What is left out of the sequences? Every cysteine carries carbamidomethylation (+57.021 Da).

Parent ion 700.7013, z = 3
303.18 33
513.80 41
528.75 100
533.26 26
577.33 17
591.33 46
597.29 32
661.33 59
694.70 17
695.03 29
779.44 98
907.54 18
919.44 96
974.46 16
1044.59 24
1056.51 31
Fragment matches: {"303.18": "y2", "513.80": "b9-H2O^2", "528.75": "y9^2", "533.26": "y4", "591.33": "b10^2", "597.29": "y10^2", "661.33": "y11^2", "694.70": "precursor-H2O^3", "695.03": "precursor-H2O^3+i", "779.44": "b7", "907.54": "b8", "919.44": "y8", "1044.59": "b9", "1056.51": "y9"}
Proposed sequence: SLRPLPDKHHGLTDTEQR
Match probability: 0.90
Modifications: none | Theoretical neutral mass: 2099.0872 Da | Precursor mass error: -2.4 ppm | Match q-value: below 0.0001

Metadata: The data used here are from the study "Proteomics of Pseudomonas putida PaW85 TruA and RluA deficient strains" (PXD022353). The specimen is from Pseudomonas putida KT2440. Recorded for this sample: strain: PaW85 (KT2440 isogenic); material: whole cells; genotype: rluA deletion; medium: M9 glucose + casamino acids; time: mid-log phase. Digested with trypsin. The mass spectrometer used for acquisition was LTQ Orbitrap XL.